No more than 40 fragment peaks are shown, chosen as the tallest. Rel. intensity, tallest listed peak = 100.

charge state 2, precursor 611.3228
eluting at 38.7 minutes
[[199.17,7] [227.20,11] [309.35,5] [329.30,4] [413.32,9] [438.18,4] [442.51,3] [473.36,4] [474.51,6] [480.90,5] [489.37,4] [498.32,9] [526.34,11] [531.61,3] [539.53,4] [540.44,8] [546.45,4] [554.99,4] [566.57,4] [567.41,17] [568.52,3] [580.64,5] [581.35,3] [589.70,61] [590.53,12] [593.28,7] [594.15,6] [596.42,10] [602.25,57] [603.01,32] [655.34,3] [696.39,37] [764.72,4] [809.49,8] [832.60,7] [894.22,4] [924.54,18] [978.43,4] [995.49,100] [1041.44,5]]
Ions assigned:
  309.35 y2 +QR[Label:13C(6)]
  438.18 y3 +E
  567.41 y4 +E
  696.39 y5 +E
  809.49 y6 +L
  924.54 y7 +D
  995.49 y8 +A
  498.32 y8++
  554.99 y9++ +I
  227.20 b2 +II
  413.32 b4 +AD
  526.34 b5 +L
  655.34 b6 +E
  1041.44 b9 +EEQ
  978.43 y8-NH3
  199.17 a2
  602.25 prec-H2O++
  568.52 y4 isotope
Interpretation: IIADLEEEQR[Label:13C(6)]
Assignment confidence: 99%
Other candidates: none close
Calculated monoisotopic mass: 1220.6344 Da | Precursor mass error: -2.8 ppm | Explained intensity: 61% | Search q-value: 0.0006 | From protein: Utrophin (Utrn, E9Q6R7) | Location: 3264-3273 | Precursor neutral mass: 1220.631 Da | Order not shown by the fragments: none

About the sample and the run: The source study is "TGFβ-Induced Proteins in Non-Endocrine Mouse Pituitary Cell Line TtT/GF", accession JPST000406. Sample origin: Mus musculus. The sample: strain: TtT/GF; material: cultured cells; silac mix: vehicle (light) and TGFβ (heavy); fraction: fraction 2. The protease used was trypsin. Mass spectrometer used: LTQ Orbitrap. Low-resolution MS/MS; allow 0.5 m/z on fragment masses.